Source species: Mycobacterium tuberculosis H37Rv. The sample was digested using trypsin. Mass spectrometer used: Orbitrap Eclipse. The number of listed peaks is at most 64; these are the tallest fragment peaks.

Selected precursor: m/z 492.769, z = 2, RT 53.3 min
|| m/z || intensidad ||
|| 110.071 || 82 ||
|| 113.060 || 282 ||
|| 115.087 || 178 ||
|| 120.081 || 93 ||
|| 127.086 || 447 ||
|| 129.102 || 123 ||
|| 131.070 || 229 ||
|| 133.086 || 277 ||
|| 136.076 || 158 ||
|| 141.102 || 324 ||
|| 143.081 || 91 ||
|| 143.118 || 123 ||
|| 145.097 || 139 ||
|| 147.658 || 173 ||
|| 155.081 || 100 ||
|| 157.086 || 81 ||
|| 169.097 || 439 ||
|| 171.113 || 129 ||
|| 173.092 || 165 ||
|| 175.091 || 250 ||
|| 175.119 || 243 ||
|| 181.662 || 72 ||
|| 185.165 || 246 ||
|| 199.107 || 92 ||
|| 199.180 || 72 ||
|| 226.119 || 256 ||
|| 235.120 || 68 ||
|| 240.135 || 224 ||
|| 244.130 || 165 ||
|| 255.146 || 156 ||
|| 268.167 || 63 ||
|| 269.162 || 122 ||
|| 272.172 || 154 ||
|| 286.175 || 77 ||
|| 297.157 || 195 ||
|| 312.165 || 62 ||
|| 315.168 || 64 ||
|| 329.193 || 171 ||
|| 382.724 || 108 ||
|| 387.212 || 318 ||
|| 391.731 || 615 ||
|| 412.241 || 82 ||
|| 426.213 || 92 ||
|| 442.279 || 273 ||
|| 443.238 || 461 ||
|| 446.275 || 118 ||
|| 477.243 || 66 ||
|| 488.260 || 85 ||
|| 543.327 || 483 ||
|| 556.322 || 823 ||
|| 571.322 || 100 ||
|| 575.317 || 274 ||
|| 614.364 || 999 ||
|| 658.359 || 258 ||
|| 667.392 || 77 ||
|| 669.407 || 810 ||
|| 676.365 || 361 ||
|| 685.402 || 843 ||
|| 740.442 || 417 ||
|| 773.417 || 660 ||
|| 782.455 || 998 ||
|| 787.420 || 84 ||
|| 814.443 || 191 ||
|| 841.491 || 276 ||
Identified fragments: 175.12 is y1 | 272.17 is y2 | 442.28 is y4 | 543.33 is y5 | 614.36 is y6 | 685.40 is y7 | 782.46 is y8 | 391.73 is y8^2 | 255.15 is y2-NH3 | 667.39 is y7-H2O | 382.72 is y8-H2O^2 | 175.09 is a2 | 240.14 is internal PAA | 268.17 is internal GIP
Peptide matches:
1. AMPAATGIPR [99%]
Elemental formula: C42H73N13O12S | Calculated monoisotopic mass: 983.5222 Da | Bond coverage: 7 of 9 | Protein's organism: Mycobacterium tuberculosis | Residues the ladder does not order: A1-M2, G7-I8
Probable co-eluting peptide: AATALLNGPR, 2+, precursor 492.29. Ions: 143.08 is b2 | 244.13 is b3 | 315.17 is b4 | 329.19 is y3 | 443.24 is y4 | 556.32 is y5 | 669.41 is y6 | 740.44 is y7 | 841.49 is y8